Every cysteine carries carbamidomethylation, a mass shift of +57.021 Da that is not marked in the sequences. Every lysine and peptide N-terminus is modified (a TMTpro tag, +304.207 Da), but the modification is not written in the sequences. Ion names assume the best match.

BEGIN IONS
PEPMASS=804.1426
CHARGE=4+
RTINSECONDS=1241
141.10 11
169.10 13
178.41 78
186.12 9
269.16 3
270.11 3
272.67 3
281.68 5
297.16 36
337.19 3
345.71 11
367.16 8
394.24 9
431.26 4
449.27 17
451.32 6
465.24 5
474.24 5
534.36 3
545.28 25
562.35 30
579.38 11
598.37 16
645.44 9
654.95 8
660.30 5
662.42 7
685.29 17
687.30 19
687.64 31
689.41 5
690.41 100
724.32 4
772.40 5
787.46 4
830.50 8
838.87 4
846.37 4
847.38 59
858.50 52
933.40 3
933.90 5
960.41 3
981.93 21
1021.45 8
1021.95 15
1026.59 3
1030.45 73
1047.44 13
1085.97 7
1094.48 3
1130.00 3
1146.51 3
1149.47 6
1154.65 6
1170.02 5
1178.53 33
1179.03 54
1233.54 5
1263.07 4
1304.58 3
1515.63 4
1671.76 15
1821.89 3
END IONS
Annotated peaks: 474.24 -> y6 | 545.28 -> y7 +A | 660.30 -> y8 +D | 846.37 -> y10 +GE | 960.41 -> y11 +N | 1047.44 -> y12 +S | 1146.51 -> y13 +V | 1233.54 -> y14 +S | 1304.58 -> y15 +A | 1671.76 -> y19 | 933.40 -> y21^2 +GD[Cation:Na] | 981.93 -> y22^2 +P | 1030.45 -> y23^2 +P | 1094.48 -> y24^2 +Q | 1130.00 -> y25^2 +A | 1178.53 -> y26^2 +P | 449.27 -> b2 +GS | 562.35 -> b3 +L | 690.41 -> b4 +Q | 787.46 -> b5 +P | 858.50 -> b6 +A | 1026.59 -> b8 +PA | 1154.65 -> b9 +Q | 1021.45 -> y23-H2O^2 | 1021.95 -> y23-NH3^2 | 1085.97 -> y24-NH3^2 | 1170.02 -> y26-NH3^2 | 431.26 -> b2-H2O | 534.36 -> a3 | 662.42 -> a4 | 830.50 -> a6 | 141.10 -> internal-PA-CO | 169.10 -> internal-PA | 297.16 -> internal-QPA | 337.19 -> internal-PAPA | 465.24 -> internal-PAPAQ | 933.90 -> y21^2+i | 1179.03 -> y26^2+i
Candidate: GSLQPAPAQPPGDPAAQASVSNGEDAGGGAGR and a sodium ion in place of a proton (+21.982 Da), position not fixed by the fragments, fairly confident
Source protein: Ubiquitin domain-containing protein UBFD1 (UBFD1, O14562) | Protein positions: 52-83 | Protein's organism: Homo sapiens | Measured neutral mass: 3212.541 Da

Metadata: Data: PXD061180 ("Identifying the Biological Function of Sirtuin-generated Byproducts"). Species of origin: Homo sapiens. Protease used: trypsin. Fragmentation: HCD; instrument: Orbitrap Fusion Lumos.